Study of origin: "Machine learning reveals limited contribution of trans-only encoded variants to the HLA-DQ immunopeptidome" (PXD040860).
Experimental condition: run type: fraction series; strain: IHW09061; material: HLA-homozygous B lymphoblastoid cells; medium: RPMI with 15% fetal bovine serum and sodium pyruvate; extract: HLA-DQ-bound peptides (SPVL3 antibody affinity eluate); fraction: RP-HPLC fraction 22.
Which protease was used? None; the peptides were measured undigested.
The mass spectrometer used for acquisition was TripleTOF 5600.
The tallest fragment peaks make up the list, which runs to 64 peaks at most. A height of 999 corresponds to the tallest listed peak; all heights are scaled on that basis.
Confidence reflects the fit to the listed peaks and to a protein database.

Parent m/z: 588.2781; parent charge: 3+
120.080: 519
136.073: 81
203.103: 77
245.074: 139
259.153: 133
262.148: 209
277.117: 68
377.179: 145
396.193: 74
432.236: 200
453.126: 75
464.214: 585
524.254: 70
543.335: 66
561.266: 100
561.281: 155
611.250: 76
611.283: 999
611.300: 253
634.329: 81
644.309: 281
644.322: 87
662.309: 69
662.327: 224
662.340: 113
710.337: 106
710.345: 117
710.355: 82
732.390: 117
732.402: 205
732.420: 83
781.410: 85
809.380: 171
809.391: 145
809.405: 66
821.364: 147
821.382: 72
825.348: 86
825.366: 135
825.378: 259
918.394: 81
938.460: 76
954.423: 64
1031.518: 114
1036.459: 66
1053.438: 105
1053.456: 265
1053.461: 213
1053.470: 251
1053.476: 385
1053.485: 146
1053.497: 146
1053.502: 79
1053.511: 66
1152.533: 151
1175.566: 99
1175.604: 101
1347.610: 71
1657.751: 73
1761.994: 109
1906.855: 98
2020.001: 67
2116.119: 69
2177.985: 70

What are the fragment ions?
262.148  y2 +RS
377.179  y3 +D
464.214  y4 +S
611.283  y5 +F
710.345  y6 +V
825.378  y7 +D
954.423  y8 +E
432.236  b3 +RFQ
561.281  b4 +E
662.327  b5 +T
809.391  b6 +F
938.460  b7 +E
1053.461  b8 +D
1152.533  b9 +V
1657.751  b13
644.309  b5-H2O
396.193  b6-H2O 2+
1036.459  b8-NH3
634.329  a5
781.410  a6
245.074  ED internal
277.117  FE internal
120.080  F immonium

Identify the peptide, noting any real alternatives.
RFQETFEDVFSDRS
Match confidence: 99%
Runners-up: none